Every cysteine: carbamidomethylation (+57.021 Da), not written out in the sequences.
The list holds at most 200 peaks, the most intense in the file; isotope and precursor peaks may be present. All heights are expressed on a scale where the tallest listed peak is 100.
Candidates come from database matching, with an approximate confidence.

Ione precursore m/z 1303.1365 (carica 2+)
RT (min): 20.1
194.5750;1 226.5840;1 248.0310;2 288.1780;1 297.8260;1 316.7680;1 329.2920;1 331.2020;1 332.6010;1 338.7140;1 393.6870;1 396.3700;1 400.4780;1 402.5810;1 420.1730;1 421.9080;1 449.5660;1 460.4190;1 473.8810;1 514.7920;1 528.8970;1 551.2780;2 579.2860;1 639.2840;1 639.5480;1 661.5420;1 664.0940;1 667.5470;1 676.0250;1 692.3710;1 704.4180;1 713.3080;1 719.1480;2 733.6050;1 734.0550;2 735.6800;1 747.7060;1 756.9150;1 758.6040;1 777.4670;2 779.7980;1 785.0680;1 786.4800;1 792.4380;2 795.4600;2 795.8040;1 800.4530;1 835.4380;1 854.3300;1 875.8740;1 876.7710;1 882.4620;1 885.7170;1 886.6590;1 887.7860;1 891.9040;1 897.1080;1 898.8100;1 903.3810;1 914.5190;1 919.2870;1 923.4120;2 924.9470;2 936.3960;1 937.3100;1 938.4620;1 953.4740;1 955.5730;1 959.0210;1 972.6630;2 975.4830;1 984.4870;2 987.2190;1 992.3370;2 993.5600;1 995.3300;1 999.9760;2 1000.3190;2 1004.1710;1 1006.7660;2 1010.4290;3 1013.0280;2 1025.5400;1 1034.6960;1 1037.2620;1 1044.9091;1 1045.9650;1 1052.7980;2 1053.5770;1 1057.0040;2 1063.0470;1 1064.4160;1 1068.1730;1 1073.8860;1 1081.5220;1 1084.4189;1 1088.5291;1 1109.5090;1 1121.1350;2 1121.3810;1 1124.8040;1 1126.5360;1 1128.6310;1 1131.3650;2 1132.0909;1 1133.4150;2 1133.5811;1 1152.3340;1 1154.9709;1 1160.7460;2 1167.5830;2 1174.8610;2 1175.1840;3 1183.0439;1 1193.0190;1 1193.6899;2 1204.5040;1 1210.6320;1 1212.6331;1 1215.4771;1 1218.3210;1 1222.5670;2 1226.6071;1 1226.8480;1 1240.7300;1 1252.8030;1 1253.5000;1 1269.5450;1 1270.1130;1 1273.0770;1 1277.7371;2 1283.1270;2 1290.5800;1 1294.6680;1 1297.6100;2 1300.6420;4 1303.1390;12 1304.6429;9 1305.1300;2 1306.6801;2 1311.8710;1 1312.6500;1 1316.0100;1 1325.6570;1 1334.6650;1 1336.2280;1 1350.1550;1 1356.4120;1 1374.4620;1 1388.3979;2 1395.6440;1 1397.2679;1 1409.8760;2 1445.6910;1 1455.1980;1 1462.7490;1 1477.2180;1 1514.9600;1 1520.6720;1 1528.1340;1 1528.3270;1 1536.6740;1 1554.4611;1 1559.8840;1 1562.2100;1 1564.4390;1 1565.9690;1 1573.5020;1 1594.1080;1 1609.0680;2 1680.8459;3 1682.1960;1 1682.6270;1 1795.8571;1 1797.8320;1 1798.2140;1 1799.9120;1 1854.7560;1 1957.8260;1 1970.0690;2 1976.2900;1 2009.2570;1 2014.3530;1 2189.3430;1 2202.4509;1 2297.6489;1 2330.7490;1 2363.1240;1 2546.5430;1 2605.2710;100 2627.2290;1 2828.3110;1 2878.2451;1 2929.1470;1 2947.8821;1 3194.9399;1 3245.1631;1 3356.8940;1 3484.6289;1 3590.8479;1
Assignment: LEQAHIEMTINDANFSSLLETTK [60%]; else other [40%]
Peak labels: 331.2020 = y3-H2O, 579.2860 = b5, 692.3710 = b6, 704.4180 = y6, 1025.5400 = y9, 1210.6320 = y11, 1303.1390 = parent(2+), 1325.6570 = y12, 1395.6440 = b12, 1797.8320 = b16-NH3, 2363.1240 = y21, 2605.2710 = parent

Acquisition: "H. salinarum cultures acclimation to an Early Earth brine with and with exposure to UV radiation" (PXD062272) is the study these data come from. The specimen is from Halobacterium salinarum NRC-1. Enzyme used for proteolysis: trypsin. What were the spectra measured on? maXis.